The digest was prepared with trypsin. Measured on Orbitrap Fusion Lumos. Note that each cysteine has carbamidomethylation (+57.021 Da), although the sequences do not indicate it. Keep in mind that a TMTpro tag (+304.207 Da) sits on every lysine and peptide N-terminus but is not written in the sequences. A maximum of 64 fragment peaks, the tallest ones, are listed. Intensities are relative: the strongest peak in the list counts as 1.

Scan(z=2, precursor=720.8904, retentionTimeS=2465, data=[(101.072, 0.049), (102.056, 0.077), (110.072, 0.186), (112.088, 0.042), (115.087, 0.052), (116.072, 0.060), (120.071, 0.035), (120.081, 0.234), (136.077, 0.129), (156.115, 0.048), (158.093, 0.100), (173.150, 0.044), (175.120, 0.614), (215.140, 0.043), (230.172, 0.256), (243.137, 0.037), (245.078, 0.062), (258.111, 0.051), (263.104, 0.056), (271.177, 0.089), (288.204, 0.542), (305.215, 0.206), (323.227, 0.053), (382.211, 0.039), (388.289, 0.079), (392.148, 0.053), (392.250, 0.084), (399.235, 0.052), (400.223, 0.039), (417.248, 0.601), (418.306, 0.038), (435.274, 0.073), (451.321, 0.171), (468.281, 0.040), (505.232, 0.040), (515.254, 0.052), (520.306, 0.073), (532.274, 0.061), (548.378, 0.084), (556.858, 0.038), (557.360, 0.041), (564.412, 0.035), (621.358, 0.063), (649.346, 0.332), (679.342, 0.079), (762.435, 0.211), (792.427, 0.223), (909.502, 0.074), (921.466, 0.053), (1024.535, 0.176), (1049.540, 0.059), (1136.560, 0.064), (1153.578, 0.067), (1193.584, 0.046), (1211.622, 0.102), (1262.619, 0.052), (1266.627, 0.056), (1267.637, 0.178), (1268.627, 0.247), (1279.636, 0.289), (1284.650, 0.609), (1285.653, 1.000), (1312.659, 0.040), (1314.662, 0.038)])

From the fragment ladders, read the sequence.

For precursor m/z 720.8904 and charge 2+: neutral mass 1439.766 Da.

y series (read from the C-terminus; start 19.018, water plus a proton):
y1 175.120: +156.102 = R
y2 288.204: +113.084 = L/I
y3 417.248: +129.044 = E
y4 532.274: +115.026 = D
y5 679.342: +147.068 = F
y6 792.427: +113.085 = L/I
y7 921.466: +129.039 = E
y8 1049.540: +128.074 = Q
How far from the last y ion to MH+? 391.23 = S with the terminal +304.21

Here is the b series, read from the N-terminus and starting from a proton (1.007):
b1 392.250: +391.243 = S with the terminal +304.21
b2 520.306: +128.056 = Q
b3 649.346: +129.040 = E
b4 762.435: +113.089 = L/I
b5 909.502: +147.067 = F
b6 1024.535: +115.033 = D
b7 1153.578: +129.043 = E
From: last b ion; to: whole peptide (MH+ - H2O); difference: 269.18 = a mass that would fit L/I + R

Sequence matched: SQELFDEIR (theoretical mass 1439.758 Da). The masses do not tell L from I, so that choice is not read from the ladders.

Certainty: 99%
Interpreted peaks: 101.072 is imm. Q, 102.056 is imm. E, 112.088 is imm. R-NH3, 120.081 is imm. F, 158.093 is y1-NH3, 175.120 is y1, 215.140 is int EL-CO, 243.137 is int EL, 245.078 is int DE, 258.111 is int QE, 263.104 is int FD, 271.177 is y2-NH3, 288.204 is y2, 305.215 is cleaved tag, 392.148 is int FDE, 392.250 is b1, 399.235 is y3-H2O, 400.223 is y3-NH3, 417.248 is y3, 505.232 is int ELFD, 515.254 is y4-NH3, 520.306 is b2, 532.274 is y4, 621.358 is a3, 649.346 is b3, 679.342 is y5, 762.435 is b4, 792.427 is y6, 909.502 is b5, 921.466 is y7, 1024.535 is b6, 1049.540 is y8, 1136.560 is b7-NH3, 1153.578 is b7